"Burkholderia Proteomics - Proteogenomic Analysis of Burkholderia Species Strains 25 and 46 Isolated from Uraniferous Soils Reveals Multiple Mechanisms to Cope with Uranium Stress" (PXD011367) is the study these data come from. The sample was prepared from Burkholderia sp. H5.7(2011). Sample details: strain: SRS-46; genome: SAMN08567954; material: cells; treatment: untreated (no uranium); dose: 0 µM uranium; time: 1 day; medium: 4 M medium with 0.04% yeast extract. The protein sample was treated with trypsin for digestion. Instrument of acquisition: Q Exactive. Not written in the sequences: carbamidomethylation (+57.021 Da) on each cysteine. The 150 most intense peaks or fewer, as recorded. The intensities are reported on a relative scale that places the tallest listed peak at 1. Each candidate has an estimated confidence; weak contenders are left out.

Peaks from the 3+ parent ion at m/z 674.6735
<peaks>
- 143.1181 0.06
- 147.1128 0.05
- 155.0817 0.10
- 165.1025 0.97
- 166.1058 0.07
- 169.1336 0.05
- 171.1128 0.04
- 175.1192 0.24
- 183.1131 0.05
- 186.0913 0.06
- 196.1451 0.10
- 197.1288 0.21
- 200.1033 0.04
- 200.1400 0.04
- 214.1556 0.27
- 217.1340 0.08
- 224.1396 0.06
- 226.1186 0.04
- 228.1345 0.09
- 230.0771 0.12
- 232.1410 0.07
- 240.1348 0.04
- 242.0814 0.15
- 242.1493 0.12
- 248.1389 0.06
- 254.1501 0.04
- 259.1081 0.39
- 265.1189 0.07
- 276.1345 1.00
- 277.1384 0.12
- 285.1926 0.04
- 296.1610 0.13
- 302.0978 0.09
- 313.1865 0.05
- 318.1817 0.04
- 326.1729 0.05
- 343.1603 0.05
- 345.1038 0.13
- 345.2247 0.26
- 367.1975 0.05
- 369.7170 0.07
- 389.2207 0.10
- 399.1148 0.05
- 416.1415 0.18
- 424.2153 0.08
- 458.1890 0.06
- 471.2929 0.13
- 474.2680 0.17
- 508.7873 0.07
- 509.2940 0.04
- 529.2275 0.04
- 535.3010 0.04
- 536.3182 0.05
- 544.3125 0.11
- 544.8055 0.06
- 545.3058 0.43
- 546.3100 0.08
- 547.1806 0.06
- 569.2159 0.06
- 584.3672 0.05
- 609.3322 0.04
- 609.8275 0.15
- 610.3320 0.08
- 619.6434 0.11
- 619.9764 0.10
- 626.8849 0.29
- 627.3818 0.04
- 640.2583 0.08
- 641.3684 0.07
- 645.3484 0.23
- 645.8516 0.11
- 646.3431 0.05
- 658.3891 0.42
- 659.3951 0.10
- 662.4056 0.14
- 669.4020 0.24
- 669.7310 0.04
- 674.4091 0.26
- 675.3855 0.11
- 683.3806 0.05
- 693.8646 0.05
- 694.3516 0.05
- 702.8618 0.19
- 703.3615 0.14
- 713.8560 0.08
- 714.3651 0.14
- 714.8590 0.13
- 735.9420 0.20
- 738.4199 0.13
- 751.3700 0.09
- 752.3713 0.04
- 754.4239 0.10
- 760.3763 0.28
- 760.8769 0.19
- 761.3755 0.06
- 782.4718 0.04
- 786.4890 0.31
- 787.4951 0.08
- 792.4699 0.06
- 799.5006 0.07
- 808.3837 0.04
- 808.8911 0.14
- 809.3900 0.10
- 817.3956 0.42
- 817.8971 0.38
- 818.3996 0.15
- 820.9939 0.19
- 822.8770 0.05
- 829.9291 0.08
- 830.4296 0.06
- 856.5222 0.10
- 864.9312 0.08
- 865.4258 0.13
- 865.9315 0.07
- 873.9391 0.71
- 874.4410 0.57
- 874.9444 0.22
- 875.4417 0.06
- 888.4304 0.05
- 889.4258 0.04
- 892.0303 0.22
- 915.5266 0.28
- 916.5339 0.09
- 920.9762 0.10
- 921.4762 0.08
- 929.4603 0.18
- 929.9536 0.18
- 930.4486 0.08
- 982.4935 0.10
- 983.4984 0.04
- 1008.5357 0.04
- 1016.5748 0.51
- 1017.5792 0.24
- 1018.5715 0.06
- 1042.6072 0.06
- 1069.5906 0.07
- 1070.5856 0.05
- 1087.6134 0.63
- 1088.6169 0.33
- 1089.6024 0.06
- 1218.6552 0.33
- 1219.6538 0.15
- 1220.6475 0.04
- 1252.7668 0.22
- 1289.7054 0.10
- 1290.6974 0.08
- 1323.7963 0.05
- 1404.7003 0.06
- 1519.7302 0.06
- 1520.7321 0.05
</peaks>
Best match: FQLNDDAMATEKLAEGIR 99%
Molecular formula: C86H140N24O30S
Monoisotopic mass: 2020.9888 Da
Explained intensity: 61%
Bonds covered: 15 of 17
Order not shown by the fragments: F1-Q2, G16-I17
Matched peaks: 276.13 b2, 873.94 y16++, 1087.61 y10, 874.44 y16++ M+1, 1016.57 y9, 545.31 y5, 658.39 y6, 817.40 y15++, 259.11 b2-NH3, 817.90 y15++ M+1, 1088.62 y10 M+1, 1218.66 y11, 786.49 y7, 760.38 y14++, 915.53 y8, 345.22 y3, 1017.58 y9 M+1, 175.12 y1, 645.35 y12++, 874.94 y16++ M+2, 702.86 y13++, 760.88 y14++ M+1, 416.14 internal NDDA, 929.46 y17-NH3++, 929.95 y17-NH3++ M+1, 474.27 y4, 1219.65 y11 M+1, 609.83 y11++, 818.40 y15++ M+2, 703.36 y13++ M+1, 808.89 y15-NH3++, 345.10 internal NDD, 865.43 y16-NH3++, 230.08 internal ND, 277.14 b2 M+1, 645.85 y12++ M+1, 544.31 y10++, 659.40 y6 M+1, 389.22 b3, 809.39 y15-NH3++ M+1, 228.13 internal LN, 916.53 y8 M+1, 751.37 y14-H2O++, 302.10 internal DDA, 930.45 y17-NH3++ M+2, 864.93 y16-H2O++, 610.33 y11++ M+1, 787.50 y7 M+1, 546.31 y5 M+1, 508.79 y9++, 865.93 y16-NH3++ M+1, 641.37 y6-NH3, 143.12 internal GI-CO, 1519.73 y14, 458.19 internal LNDD, 248.14 a2, 875.44 y16++ M+3, 761.38 y14++ M+2, 694.35 y13-NH3++, 1520.73 y14 M+1, 343.16 internal LND, 171.11 internal GI, 200.14 internal LN-CO, 1220.65 y11 M+2, 808.38 y15-H2O++, 535.30 y10-H2O++, 509.29 y9++ M+1
Probably mixed in: QIAAGIFAPLDKSKLPNLK, charge 3, m/z 675.40; its peaks: 147.11 y1, 242.15 b2, 313.19 b3, 471.29 y4, 799.50 y7, 1252.77 y11, 1323.80 y12